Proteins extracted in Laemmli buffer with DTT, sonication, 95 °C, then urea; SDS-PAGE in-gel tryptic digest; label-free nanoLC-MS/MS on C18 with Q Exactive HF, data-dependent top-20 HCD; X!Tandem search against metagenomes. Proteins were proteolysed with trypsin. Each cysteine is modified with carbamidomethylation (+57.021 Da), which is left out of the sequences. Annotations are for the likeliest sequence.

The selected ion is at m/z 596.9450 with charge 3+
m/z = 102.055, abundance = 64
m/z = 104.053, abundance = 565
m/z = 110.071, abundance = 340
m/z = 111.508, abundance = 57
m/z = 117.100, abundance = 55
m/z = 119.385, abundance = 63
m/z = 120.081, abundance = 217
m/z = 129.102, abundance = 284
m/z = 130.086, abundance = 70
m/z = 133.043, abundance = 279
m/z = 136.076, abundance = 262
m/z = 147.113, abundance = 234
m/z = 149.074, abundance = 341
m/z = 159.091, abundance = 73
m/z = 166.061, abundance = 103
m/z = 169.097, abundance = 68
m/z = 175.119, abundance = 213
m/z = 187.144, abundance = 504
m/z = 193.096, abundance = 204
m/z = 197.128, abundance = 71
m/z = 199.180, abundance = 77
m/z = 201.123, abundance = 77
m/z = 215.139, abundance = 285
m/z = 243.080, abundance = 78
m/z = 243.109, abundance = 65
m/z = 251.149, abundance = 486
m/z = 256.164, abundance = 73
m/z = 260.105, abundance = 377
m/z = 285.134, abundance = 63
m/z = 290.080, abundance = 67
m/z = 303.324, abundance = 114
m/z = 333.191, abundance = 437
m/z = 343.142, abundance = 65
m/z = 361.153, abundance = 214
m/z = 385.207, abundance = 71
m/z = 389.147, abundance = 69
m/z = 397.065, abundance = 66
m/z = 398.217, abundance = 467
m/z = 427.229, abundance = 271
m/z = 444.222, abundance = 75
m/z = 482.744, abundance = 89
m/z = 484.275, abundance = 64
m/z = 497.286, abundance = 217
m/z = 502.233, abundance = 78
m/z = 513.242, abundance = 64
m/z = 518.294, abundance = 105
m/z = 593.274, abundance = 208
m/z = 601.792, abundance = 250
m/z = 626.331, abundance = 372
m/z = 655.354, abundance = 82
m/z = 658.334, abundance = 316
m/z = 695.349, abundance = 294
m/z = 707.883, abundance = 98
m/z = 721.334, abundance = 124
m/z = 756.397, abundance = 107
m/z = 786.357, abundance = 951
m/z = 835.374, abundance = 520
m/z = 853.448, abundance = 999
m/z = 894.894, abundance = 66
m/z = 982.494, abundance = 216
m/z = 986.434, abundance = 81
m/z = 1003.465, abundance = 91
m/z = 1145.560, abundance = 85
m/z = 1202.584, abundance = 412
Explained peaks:
mz,ion
786.357,b6
104.053,imm. M
835.374,y7
251.149,b2
398.217,b3
333.191,y2
260.105,int. GAM
626.331,b5
110.071,imm. H
129.102,y1-H2O
133.043,imm. C(cam)
147.113,y1
120.081,imm. F
497.286,b4
593.274,y4
721.334,y6
1003.465,y9
986.434,y9-NH3
502.233,y9++
444.222,y3-H2O
159.091,imm. W
130.086,y1-NH3
389.147,int. VEC
169.097,int. PA
290.080,int. EC
243.109,int. ANG
102.055,imm. E
513.242,int. HFVE
285.134,int. HF
ID: IHFVECPANGAMEWK [almost certain, 99%]
Modifications: only the fixed ones | Molecular formula: C80H117N21O22S2 | Monoisotopic mass: 1787.8123 Da | Intensity explained: 52% | Bond coverage: 10 of 14 | Residues whose order the peaks leave open: I1-H2, P7-A8, G10-A11, M12-E13